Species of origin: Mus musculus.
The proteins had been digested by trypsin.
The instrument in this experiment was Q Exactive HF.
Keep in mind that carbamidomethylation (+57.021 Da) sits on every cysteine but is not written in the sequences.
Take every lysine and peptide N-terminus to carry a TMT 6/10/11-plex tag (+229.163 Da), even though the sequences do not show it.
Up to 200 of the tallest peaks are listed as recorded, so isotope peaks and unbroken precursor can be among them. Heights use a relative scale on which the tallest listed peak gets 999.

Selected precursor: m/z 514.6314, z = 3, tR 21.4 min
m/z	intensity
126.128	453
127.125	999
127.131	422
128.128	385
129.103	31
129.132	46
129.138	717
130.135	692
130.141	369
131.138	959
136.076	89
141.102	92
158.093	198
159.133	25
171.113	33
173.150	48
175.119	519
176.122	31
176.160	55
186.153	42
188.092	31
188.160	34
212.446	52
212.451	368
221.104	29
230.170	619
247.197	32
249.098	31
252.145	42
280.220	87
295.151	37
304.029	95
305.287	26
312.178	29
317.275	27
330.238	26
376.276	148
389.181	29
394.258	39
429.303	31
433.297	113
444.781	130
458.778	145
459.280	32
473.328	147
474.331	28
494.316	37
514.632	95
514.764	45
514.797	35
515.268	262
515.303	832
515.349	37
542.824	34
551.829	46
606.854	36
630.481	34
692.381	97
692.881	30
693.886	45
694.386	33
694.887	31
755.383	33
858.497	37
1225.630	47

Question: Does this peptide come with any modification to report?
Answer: No modifications to list.

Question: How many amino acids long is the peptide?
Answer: Its length is 9 residues.

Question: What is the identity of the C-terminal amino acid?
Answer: Arginine [R].

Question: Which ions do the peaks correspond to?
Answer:
175.119,y1 +R
312.178,y2 +H
755.383,y6
394.258,b3 2+ +KAE
458.778,b4 2+ +E
551.829,b6 2+ +VS
158.093,y1-NH3
295.151,y2-NH3
542.824,b6-H2O 2+
606.854,b7-H2O 2+
514.632,precursor 3+
230.170,whole tag
126.128,tag reporter
127.125,tag reporter
127.131,tag reporter
128.128,tag reporter
129.132,tag reporter
129.138,tag reporter
130.135,tag reporter
130.141,tag reporter
131.138,tag reporter
176.122,y1 iso1
459.280,b4 2+ iso1

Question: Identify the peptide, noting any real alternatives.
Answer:
- KAEEVSQHR (prob. 98%)

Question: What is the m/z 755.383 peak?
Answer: m/z 755.383 represents y6, namely the last 6 residues (EVSQHR), charge 1+.

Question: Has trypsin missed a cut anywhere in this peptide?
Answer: 1 missed: after K1.